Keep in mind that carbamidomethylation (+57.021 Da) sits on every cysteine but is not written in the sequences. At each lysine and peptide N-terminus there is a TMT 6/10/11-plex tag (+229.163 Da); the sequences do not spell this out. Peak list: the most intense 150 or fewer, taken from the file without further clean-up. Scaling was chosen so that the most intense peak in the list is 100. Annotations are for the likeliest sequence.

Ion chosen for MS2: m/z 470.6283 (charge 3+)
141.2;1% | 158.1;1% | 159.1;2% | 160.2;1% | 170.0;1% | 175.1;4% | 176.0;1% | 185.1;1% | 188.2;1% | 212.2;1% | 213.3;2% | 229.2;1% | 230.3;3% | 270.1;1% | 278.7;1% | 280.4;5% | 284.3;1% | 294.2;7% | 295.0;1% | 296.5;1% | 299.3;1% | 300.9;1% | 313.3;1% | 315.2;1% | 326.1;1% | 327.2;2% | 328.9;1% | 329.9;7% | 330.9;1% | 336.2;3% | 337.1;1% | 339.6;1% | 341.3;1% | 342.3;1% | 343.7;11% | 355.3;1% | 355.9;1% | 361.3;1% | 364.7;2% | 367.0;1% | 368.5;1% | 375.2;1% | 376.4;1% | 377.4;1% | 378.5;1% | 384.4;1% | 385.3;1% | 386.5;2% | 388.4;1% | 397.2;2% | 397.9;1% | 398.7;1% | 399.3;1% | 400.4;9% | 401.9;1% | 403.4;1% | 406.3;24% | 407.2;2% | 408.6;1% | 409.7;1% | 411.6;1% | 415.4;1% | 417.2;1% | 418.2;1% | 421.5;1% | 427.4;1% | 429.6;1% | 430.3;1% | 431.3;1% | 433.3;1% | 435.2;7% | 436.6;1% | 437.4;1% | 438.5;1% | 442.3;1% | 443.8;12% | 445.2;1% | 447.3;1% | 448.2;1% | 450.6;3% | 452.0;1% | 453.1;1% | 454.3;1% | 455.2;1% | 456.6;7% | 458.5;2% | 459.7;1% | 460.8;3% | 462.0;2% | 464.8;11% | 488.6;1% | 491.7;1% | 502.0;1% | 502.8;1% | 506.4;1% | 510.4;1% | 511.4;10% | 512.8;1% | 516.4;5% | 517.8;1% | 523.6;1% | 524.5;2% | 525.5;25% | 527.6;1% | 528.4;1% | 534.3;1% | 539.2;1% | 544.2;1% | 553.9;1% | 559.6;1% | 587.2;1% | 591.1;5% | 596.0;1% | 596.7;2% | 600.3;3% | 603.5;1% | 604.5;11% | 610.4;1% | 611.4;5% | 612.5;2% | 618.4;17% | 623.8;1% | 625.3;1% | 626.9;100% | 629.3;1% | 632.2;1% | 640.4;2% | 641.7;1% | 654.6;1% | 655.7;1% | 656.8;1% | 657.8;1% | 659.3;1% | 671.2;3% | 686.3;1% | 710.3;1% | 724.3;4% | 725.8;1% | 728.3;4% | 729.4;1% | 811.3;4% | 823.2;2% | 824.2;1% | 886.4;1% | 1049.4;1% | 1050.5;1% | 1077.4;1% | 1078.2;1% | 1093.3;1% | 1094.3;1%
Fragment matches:
175.1,y1 +R
611.4,y4 +SYW
724.3,y5 +I
294.2,b1++ +K
343.7,b2++ +V
400.4,b3++ +I
443.8,b4++ +S
525.5,b5++ +Y
618.4,b6++ +W
516.4,b5-H2O++
464.8,p-H2O+++
159.1,immonium W
612.5,y4 isotope
Leading candidate: KVISYWR [confident, 99%]
Formula: C62[13C]8H110N14[15N]2O14
Calculated mass: 1408.8597 Da
Precursor error: +2.4 ppm
Intensity explained: 29%
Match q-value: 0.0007
From protein: Epoxide hydrolase 1 (EPHX1, P07099)
Location: 92-98
Organism: Homo sapiens
Neutral mass: 1408.863 Da
Order not shown by the fragments: none

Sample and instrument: Sample origin: Homo sapiens. Proteolytic enzyme: trypsin. Fragmentation: CID; instrument: Orbitrap Fusion. Fragments were measured at unit resolution, so match them within 0.5 m/z.